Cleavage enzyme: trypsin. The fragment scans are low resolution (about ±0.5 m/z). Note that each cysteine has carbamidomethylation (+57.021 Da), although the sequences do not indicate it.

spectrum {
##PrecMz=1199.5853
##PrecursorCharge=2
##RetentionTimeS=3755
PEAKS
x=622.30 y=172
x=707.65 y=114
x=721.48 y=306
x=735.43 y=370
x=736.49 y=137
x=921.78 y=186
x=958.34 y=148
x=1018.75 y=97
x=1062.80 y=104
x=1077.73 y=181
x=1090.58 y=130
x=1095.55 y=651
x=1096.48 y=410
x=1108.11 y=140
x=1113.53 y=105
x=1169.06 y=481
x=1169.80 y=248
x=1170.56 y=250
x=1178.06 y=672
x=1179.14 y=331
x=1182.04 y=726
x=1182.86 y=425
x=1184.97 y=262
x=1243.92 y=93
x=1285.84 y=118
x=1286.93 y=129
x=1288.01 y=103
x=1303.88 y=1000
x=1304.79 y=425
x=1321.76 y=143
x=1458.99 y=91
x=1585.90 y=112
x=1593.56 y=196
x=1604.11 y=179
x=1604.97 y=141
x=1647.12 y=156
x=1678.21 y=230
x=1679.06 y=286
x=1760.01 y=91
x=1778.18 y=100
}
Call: YGYTHLSTGDLLRAEVSSGSER
P(correct): 0.90
Chemical formula: C102H160N30O37 | Mass error: -0.0 ppm | Cleavages seen: 5 of 21 | Precursor neutral mass: 2397.156 Da
Annotated peaks: y6 or b5 at 622.30, a6 at 707.65, y7 at 721.48, b6 at 735.43, b6 13C at 736.49, y9 at 921.78, y10 at 1077.73, b10 at 1095.55, b10 13C at 1096.48, y12-H2O at 1285.84, y12-NH3 at 1286.93, y12-NH3 13C at 1288.01, y12 at 1303.88, y12 13C at 1304.79, b12 at 1321.76, b16-NH3 or y17-NH3 at 1760.01